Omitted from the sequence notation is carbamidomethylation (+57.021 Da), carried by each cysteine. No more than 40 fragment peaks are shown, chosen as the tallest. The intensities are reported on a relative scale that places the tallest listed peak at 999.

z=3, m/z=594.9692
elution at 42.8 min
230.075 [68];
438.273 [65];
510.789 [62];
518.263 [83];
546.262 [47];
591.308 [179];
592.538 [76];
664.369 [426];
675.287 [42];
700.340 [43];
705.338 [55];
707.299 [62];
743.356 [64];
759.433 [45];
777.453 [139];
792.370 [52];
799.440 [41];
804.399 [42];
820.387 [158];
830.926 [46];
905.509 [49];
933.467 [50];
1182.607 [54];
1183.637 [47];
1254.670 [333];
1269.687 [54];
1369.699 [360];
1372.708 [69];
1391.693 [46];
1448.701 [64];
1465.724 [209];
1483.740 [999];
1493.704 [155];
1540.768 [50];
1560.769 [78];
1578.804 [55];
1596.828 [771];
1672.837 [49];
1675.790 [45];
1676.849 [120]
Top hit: DAINDAYDKLPEYKK (0.99)
Mods: none; Formula: C80H123N19O27; Calculated monoisotopic mass: 1781.8836 Da; Explained intensity: 66%; Backbone bonds with an ion: 9 of 14; Neutral mass: 1781.886 Da; Stretches of unproven order: D1-A2, D8-K9, P11-E12, Y13-K15
Ions assigned: 438.27 [y3] | 510.79 [y8^2+] | 518.26 [internal-PEYK] | 664.37 [y5] | 759.43 [y6-H2O] | 777.45 [y6] | 1183.64 [y9] | 1254.67 [y10] | 1369.70 [y11] | 1465.72 [y12-H2O] | 1483.74 [y12] | 1578.80 [y13-H2O] | 1596.83 [y13]

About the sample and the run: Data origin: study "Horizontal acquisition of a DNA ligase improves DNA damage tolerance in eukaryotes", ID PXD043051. Source organism: Adineta vaga. Experimental condition: material: whole animal soluble protein extract. Protein digestion was performed with trypsin. Data were collected on timsTOF Pro.